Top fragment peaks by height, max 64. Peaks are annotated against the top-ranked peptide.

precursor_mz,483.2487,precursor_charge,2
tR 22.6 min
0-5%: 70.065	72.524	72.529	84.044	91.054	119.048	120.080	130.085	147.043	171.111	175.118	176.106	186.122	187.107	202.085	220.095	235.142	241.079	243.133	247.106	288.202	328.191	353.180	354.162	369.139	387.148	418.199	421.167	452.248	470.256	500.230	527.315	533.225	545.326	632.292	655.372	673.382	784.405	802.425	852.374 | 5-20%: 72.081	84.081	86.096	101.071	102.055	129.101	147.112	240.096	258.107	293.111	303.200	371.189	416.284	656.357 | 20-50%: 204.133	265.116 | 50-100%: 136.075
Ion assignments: 72.081 (imm. V), 84.044 (imm. E-H2O), 84.081 (imm. K-NH3), 86.096 (imm. L/I), 101.071 (imm. Q), 102.055 (imm. E), 129.101 (y1-H2O), 130.085 (y1-NH3), 136.075 (imm. Y), 147.112 (y1), 186.122 (y2-H2O), 187.107 (y2-NH3), 204.133 (y2), 240.096 (internal EQ-H2O), 243.133 (internal EL), 258.107 (internal EQ), 265.116 (a2), 293.111 (b2), 303.200 (y3), 328.191 (y6-H2O 2+), 353.180 (internal QEL-H2O), 369.139 (internal EQE-H2O), 371.189 (internal QEL), 387.148 (internal EQE), 416.284 (y4), 421.167 (b3), 470.256 (internal QELV), 500.230 (internal EQEL), 527.315 (y5-H2O), 545.326 (y5), 655.372 (y6-H2O), 656.357 (y6-NH3), 673.382 (y6), 802.425 (y7)
Likeliest peptide: YEQELVGK (99%)
Formula: C43H68N10O15 | Matched intensity: 86% | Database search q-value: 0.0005 | Protein: DHHA1 domain-containing protein (NITMOv2_4288, A0A0K2GI92) | Location: 178-185 | Taxon: Nitrospira moscoviensis | Observed mass: 964.483 Da | Stretches of unproven order: none

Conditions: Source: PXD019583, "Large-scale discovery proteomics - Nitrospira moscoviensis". Sample organism: Nitrospira moscoviensis. Sample details: run type: fraction series; strain: M-1; genome: NZ_CP011801.1; material: cells; medium: NOB mineral salts medium with nitrite; setting: membrane bioreactor, steady state; extract: soluble protein fraction, high pH reversed-phase fractionated; fraction: high pH fraction 1. The digesting enzyme was trypsin. Which instrument? Q Exactive.